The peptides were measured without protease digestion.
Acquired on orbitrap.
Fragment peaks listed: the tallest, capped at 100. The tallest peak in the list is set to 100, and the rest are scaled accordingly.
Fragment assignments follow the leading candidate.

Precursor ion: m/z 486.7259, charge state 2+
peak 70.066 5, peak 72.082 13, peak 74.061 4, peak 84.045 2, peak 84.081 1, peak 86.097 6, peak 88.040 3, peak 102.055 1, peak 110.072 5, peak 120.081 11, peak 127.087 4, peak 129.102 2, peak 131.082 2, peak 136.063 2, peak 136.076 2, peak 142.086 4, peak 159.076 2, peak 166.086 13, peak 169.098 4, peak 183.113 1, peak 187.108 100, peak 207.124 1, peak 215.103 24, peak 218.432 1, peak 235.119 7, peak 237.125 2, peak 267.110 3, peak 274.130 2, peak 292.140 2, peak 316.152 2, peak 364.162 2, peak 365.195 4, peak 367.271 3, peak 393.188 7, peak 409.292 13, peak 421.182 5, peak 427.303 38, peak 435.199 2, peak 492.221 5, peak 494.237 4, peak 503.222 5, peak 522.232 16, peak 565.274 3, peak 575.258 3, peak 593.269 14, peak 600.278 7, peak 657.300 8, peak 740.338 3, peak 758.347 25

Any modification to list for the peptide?
No, none to report.

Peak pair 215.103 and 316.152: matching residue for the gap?
The observed gap, 101.049, agrees with the residue mass of threonine (T), 101.048.

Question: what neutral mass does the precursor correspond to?
Mass (neutral) 971.437 Da, computed as (m/z − 1.00728) × 2.

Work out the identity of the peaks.
166.086 = y1, 237.125 = y2, 503.222 = y4, 600.278 = y5, 657.300 = y6, 758.347 = y7, 215.103 = b2, 316.152 = b3, 740.338 = y7-H2O, 88.040 = a1, 187.108 = a2, 131.082 = int TG-CO, 159.076 = int TG, 207.124 = int PH-CO, 235.119 = int PH, 267.110 = int HE, 292.140 = int GPH, 364.162 = int PHE, 393.188 = int TGPH, 421.182 = int GPHE, 435.199 = int PHEA, 70.066 = Imm-P, 72.082 = Imm-V, 74.061 = Imm-T, 84.045 = Imm-E-H2O, 102.055 = Imm-E, 110.072 = Imm-H, 120.081 = Imm-F

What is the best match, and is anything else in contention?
{"DVTGPHEAF": 0.99}

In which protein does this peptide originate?
Zinc finger protein with KRAB and SCAN domains 2 (ZKSCAN2, Q63HK3), residues 55 to 63.

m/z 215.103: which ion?
The ion at m/z 215.103 is b2, corresponding to the first 2 residues (DV), charge 1+.

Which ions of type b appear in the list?
b2 and b3.